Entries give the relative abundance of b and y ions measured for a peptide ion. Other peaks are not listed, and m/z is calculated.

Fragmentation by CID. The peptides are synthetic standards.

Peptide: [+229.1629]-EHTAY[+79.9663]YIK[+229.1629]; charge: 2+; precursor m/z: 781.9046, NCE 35
359.2128|57% b1
376.2757|100% y1
456.1967|2% b5++
489.3598|16% y2
496.2717|32% b2
594.2704|22% b7++
597.3194|16% b3
602.8019|9% y7++
652.4232|17% y3
668.3565|14% b4
895.4528|8% y4
911.3862|8% b5
966.4899|28% y5
1067.5376|31% y6
1074.4495|9% b6
1187.5336|92% b7
1204.5964|35% y7

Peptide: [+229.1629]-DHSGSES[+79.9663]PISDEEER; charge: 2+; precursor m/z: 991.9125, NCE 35
304.1616|4% y2
345.1971|14% b1
433.2041|4% y3
482.2561|5% b2
562.2467|22% y4
569.2881|5% b3
571.2241|2% y9++
610.2633|1% b9++
626.3096|3% b4
635.7454|1% y10++
653.7794|2% b10++
677.2737|6% y5
707.7722|1% y12++
711.2928|2% b11++
713.3416|2% b5
764.3057|13% y6
775.8141|1% b12++
819.8176|4% y14++
840.3354|2% b13++
842.3842|16% b6
877.3898|9% y7
904.8567|11% b14++
974.4425|100% y8
1141.4409|6% y9
1219.5194|6% b9
1270.4835|1% y10
1306.5514|2% b10
1357.5155|2% y11
1414.5370|2% y12
1421.5784|9% b11
1501.5690|2% y13
1550.6210|1% b12
1638.6279|8% y14
1679.6636|2% b13
1808.7061|3% b14

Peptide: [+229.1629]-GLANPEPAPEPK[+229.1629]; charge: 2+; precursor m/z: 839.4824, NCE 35
287.1917|5% b1
376.2757|5% y1
400.2757|13% b2
471.3128|19% b3
473.3285|100% y2
585.3558|78% b4
602.3711|1% y3
682.4086|4% b5
699.4238|52% y4
770.4610|4% y5
811.4511|68% b6
867.5137|69% y6
908.5039|3% b7
979.5410|35% b8
996.5563|3% y7
1076.5938|3% b9
1093.6091|54% y8
1205.6364|57% b10
1207.6520|12% y9
1278.6891|7% y10
1391.7732|1% y11

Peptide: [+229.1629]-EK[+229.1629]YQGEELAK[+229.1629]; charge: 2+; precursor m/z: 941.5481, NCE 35
359.2128|9% b1
376.2757|43% y1
438.2554|1% y6++
447.3128|29% y2
532.8107|1% b5++
560.3969|36% y3
583.8163|2% y8++
597.3320|10% b6++
661.8533|21% b7++
689.4395|38% y4
716.4707|32% b2
718.3953|17% b8++
753.9139|16% b9++
762.4453|100% y9++
818.4821|10% y5
875.5035|44% y6
879.5340|32% b3
1003.5621|14% y7
1007.5926|40% b4
1064.6140|10% b5
1166.6255|39% y8
1193.6566|38% b6
1322.6992|50% b7
1435.7833|31% b8
1506.8204|41% b9
1523.8834|17% y9

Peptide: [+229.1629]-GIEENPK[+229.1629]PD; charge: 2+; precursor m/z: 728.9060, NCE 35
231.0975|1% y2
287.1917|2% b1
400.2757|4% b2
529.3184|10% b3
588.3555|3% y3
613.8609|100% b7++
658.3609|13% b4
662.3873|8% b8++
685.4082|17% y4
772.4039|19% b5
799.4511|8% y5
869.4566|1% b6
928.4937|5% y6
1057.5364|3% y7
1226.7145|1% b7

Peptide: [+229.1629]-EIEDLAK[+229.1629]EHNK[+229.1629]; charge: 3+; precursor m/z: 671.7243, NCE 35
314.1924|1% y3++
359.2128|11% b1
376.2757|11% y1
472.2969|6% b2
490.3187|13% y2
557.3427|13% y5++
592.8612|8% y6++
601.3395|9% b3
627.3776|23% y3
629.3764|21% b7++
649.4033|100% y7++
693.8976|19% b8++
706.9167|7% y8++
716.3664|50% b4
756.4202|8% y4
762.4271|16% b9++
771.4380|11% y9++
819.4486|18% b10++
827.9800|30% y10++
829.4504|16% b5
900.4876|5% b6
1113.6781|2% y5
1184.7152|4% y6
1386.7881|1% b8

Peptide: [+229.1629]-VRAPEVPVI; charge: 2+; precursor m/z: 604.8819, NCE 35
231.1703|2% y2
328.2231|23% y3
329.2386|6% b1
391.7397|38% b5++
427.2915|10% y4
440.7662|1% y8++
441.2740|25% b6++
485.3397|6% b2
489.8003|62% b7++
539.3345|100% b8++
556.3768|11% b3
653.3868|2% y6
724.4240|2% y7
782.4722|31% b5
880.5251|5% y8
881.5406|81% b6
1077.6617|5% b8

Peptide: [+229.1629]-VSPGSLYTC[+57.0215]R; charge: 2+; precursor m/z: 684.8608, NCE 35
329.2386|47% b1
335.1496|3% y2
416.2707|46% b2
428.7027|1% y7++
436.1973|5% y3
477.2291|1% y8++
513.3234|1% b3
520.7451|4% y9++
570.3448|5% b4
599.2606|6% y4
657.3769|20% b5
712.3447|16% y5
770.4610|31% b6
799.3767|3% y6
856.3982|8% y7
933.5243|31% b7
953.4509|74% y8
1034.5720|16% b8
1040.4829|100% y9
1194.6027|14% b9

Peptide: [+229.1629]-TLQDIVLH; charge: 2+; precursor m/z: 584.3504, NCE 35
269.1608|22% y2
331.2179|1% b1
368.2292|5% y3
444.3019|2% b2
481.3133|15% y4
572.3605|3% b3
687.3875|44% b4
800.4716|34% b5
837.4828|1% y7
899.5400|73% b6
1012.6240|100% b7

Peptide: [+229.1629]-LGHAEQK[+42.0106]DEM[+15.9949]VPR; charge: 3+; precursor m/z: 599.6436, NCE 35
175.1190|3% y1
269.1710|59% b3++
272.1717|63% y2
304.6895|16% b4++
343.2543|8% b1
369.2108|80% b5++
371.2401|18% y3
400.2757|31% b2
433.2401|34% b6++
466.7289|10% y7++
518.2755|48% y4
530.7582|8% y8++
537.3347|91% b3
575.8063|77% b8++
608.3718|34% b4
630.7981|8% y10++
640.3276|22% b9++
647.3181|44% y5
699.3275|18% y11++
713.8453|65% b10++
727.8383|2% y12++
737.4144|53% b5
762.3451|83% y6
763.3795|100% b11++
811.9059|2% b12++
865.4730|19% b6
932.4506|34% y7
1035.5785|4% b7
1060.5092|17% y8
1150.6053|2% b8
1189.5518|4% y9

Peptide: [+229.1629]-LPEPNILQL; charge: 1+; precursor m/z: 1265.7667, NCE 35
440.3070|1% b2
569.3496|39% b3
666.4024|1% b4
697.4243|39% y6
780.4453|21% b5
893.5294|46% b6
923.5197|100% y8
1006.6135|65% b7
1134.6720|81% b8

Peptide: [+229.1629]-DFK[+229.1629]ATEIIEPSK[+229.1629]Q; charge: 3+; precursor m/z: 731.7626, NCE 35
344.7132|2% y4++
345.1971|5% b1
425.2654|2% b3++
460.7839|3% b4++
504.3343|3% y2
511.3078|7% b5++
575.8290|43% b6++
591.3663|4% y3
632.3711|65% b7++
672.8823|2% y10++
688.4191|100% y4
753.4344|83% b9++
801.9608|2% b10++
817.4617|20% y5
845.4768|2% b11++
851.5112|2% y11++
925.0454|9% y12++
930.5458|14% y6
1021.6083|2% b5
1043.6299|6% y7
1150.6509|2% b6
1172.6724|2% y8
1263.7349|2% b7
1273.7201|1% y9
1376.8190|2% b8
1505.8616|3% b9